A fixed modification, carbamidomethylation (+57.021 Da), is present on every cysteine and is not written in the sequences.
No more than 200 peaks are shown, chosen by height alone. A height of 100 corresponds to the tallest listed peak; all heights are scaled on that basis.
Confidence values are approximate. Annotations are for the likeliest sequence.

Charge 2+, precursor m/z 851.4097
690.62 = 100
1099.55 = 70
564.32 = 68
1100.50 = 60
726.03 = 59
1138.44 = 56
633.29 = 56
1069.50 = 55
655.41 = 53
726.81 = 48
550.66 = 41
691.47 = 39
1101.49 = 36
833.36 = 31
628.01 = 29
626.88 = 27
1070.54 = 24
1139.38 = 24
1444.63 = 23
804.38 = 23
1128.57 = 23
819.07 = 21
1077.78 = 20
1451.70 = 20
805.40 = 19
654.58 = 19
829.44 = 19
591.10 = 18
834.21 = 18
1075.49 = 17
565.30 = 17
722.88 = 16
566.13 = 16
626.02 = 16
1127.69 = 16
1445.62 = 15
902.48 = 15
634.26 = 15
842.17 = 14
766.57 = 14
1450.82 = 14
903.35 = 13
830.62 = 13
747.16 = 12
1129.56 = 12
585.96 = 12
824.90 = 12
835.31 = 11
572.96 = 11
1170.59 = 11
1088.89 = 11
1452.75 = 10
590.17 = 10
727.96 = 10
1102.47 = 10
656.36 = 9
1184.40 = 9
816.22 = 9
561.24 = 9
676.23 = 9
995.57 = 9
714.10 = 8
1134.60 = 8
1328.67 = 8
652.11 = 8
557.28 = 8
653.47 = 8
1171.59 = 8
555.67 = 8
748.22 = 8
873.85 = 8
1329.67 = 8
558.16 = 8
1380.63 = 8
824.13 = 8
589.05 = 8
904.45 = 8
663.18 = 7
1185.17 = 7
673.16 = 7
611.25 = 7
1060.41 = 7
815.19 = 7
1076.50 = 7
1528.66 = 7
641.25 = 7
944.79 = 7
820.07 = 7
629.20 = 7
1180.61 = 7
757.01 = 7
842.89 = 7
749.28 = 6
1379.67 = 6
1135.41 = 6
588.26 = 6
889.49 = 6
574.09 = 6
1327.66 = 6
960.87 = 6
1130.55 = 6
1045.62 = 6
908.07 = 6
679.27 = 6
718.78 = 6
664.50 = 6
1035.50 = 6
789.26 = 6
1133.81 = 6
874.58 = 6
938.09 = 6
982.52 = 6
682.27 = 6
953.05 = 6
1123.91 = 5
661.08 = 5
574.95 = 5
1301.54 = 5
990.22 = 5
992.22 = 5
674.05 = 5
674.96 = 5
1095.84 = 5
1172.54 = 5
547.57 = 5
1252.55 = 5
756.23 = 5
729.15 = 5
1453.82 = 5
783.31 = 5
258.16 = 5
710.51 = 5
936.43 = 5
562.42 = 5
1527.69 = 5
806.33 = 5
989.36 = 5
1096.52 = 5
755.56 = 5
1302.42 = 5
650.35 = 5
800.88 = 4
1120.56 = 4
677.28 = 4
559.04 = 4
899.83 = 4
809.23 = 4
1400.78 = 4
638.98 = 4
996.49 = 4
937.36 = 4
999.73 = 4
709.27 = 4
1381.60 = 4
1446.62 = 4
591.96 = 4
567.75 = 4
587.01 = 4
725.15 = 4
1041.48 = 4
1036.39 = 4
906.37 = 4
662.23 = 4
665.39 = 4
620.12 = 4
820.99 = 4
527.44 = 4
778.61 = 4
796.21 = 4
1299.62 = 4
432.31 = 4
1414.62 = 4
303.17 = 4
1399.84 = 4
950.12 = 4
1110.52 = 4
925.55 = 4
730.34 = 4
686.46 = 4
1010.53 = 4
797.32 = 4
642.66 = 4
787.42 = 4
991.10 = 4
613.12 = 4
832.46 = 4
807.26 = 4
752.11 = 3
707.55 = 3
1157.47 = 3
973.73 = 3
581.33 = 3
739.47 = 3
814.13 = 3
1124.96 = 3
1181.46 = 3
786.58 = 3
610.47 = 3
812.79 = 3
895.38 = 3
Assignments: 564.32 is y4; 679.27 is y5 +D; 982.52 is y8 +SES; 1069.50 is y9 +S; 1184.40 is y10 +D; 1444.63 is y12 +PY; 722.88 is y12^2+; 258.16 is b2 +TR; 633.29 is b5 +PYD; 936.43 is b8 +SSE; 1138.44 is b10 +SD; 1301.54 is b11 +Y; 1414.62 is b12 +L; 1527.69 is b13 +I; 565.30 is y4 isotope; 634.26 is b5 isotope; 1070.54 is y9 isotope; 1139.38 is b10 isotope; 1302.42 is b11 isotope; 1445.62 is y12 isotope
ID: TRPYDSSESDYLIR
Estimated confidence: 90%
Formula: C73H112N20O27; Calculated mass: 1700.8006 Da; Error: +2.5 ppm; Explained intensity: 19%; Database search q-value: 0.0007; Precursor neutral mass: 1700.805 Da; Stretches of unproven order: T1-R2, P3-Y4, S7-E8

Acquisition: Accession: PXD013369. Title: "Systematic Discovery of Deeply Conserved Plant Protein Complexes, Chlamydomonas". The sample comes from Chlamydomonas reinhardtii. The sample: run type: fraction series; strain: UTEX 2337 (cell wall-less); material: whole cells; extract: nuclear extract (CelLytic PN kit); method: size exclusion fractionation (BioSep-SEC-s4000), Orbitrap Fusion; fraction: 14. Digestion of the proteins employed trypsin. MS2 resolution: low (0.5 m/z tolerance).